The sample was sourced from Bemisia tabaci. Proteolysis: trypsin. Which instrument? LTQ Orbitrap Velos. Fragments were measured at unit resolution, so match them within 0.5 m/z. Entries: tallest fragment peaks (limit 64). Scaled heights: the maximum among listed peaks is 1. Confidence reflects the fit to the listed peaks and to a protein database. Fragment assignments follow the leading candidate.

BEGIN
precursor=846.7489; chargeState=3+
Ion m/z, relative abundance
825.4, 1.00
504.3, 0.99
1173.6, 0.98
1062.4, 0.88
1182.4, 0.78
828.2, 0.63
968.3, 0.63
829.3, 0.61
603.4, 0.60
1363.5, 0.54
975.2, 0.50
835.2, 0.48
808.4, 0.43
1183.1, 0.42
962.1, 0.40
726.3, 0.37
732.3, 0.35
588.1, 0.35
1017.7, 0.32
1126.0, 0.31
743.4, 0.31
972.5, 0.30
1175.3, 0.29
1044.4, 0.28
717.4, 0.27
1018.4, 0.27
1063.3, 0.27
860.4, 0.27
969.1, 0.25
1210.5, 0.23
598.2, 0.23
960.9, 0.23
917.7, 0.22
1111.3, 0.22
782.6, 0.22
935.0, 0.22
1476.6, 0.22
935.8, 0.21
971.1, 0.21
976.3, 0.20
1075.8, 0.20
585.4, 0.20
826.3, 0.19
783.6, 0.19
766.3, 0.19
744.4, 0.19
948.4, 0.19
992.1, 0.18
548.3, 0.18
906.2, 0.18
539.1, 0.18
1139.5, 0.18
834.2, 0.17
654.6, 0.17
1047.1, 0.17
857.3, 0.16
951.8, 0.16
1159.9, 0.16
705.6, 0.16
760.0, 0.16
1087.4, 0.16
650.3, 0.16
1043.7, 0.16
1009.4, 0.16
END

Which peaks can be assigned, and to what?
504.3 y4; 603.4 y5; 732.3 y6; 860.4 y7; 975.2 y8; 1062.4 y9; 1175.3 y10; 588.1 y10^2; 857.3 y14^2; 971.1 y16^2; 598.2 b5; 825.4 b7; 972.5 b8; 1087.4 b9; 1363.5 b11; 1476.6 b12; 782.6 b13^2; 968.3 b16^2; 1126.0 b19^2; 1182.4 b20^2; 1044.4 y9-H2O; 1173.6 b20-H2O^2; 726.3 b6 or y12^2; 1018.4 b17^2 or y17-H2O^2; 1075.8 b18^2 or y18-H2O^2; 826.3 b7 isotope; 976.3 y8 isotope; 1063.3 y9 isotope

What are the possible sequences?
IEQNLQVFDFELSDQEVDTLR
Conf.: confident, 99%

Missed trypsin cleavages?
Missed cleavages: none.

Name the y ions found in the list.
y4, y5, y6, y7, y8, y9, y10, y14 and y16.

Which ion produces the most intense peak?
m/z 825.4 represents b7, namely the first 7 residues (IEQNLQV), charge 1+.